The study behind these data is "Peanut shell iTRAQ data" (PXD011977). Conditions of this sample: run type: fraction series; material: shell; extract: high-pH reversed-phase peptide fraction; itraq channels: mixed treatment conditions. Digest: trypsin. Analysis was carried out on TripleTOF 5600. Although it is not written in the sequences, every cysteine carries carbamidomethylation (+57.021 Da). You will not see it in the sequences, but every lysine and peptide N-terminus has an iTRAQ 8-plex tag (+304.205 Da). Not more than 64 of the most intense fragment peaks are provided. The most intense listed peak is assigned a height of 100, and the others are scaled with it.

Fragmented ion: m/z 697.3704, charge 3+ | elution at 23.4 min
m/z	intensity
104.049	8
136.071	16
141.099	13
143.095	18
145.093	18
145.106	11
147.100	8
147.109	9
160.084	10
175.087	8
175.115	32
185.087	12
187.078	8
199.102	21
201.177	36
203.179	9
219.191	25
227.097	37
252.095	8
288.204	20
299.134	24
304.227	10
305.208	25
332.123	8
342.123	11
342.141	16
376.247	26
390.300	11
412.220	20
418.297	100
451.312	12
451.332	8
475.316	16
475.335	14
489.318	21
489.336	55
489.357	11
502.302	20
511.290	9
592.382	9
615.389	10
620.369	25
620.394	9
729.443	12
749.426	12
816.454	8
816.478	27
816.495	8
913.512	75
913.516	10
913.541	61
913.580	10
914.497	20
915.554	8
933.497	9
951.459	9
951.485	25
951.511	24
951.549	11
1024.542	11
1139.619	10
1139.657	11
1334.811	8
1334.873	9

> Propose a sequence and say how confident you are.
IAMESDPEPSNLVVER
Match probability: 99%
Alternative assignments: none found

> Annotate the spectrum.
502.302 (y4), 615.389 (y5), 729.443 (y6), 816.454 (y7), 913.512 (y8), 1139.619 (y10), 418.297 (b1), 489.336 (b2), 620.369 (b3), 749.426 (b4), 951.485 (b6), 1024.542 (y9-H2O), 390.300 (a1), 592.382 (a3), 299.134 (internal PSN), 412.220 (internal PSNL), 511.290 (internal PSNLV)

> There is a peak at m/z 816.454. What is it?
The annotation at m/z 816.454 is y7, which stands for the last 7 residues (SNLVVER), charge 1+.

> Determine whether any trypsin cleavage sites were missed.
No.